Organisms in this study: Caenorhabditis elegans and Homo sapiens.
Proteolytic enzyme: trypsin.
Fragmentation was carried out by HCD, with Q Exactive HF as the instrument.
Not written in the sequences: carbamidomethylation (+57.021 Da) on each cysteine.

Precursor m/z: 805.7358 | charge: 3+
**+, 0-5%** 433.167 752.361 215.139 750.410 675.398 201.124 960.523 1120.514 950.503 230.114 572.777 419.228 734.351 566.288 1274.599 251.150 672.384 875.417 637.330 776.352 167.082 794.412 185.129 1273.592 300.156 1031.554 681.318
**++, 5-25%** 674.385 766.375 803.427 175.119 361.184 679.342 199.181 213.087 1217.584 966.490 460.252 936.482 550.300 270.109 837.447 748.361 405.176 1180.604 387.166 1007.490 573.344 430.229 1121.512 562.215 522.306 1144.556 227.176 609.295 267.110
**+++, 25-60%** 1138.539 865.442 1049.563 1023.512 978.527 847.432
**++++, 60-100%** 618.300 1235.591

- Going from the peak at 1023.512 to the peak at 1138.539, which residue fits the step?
  The spacing comes out at 115.027. That corresponds to asparagine (N) with deamidation, residue mass 115.027.

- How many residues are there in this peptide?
  It contains 22 residues.

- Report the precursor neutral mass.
  Using (m/z − 1.00728) × 3, the mass is 2414.186 Da.

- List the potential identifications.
  LADLHESVLAMPN(deam)GYETLVGER, very high, 99%

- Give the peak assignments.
  618.300 = y11^2, 1235.591 = y11, 1138.539 = y10, 865.442 = b8, 1049.563 = b10, 1023.512 = y9, 978.527 = b9, 847.432 = b8-18, 674.385 = y6, 766.375 = b7, 803.427 = y7, 175.119 = y1, 361.184 = y3, 679.342 = b6, 213.087 = int(PN(deam)), 1217.584 = y11-18, 966.490 = y8, 460.252 = y4, 550.300 = b5, 270.109 = int(PN(deam)G), 837.447 = a8, 748.361 = b7-18, 1180.604 = b11, 1121.512 = y10-17, 562.215 = int(PN(deam)GYE), 522.306 = a5, 609.295 = y11-18^2, 267.110 = int(HE), 215.139 = int(TL), 960.523 = b9-18, 251.150 = int(LH), 185.129 = b2, 300.156 = b3, 1031.554 = b10-18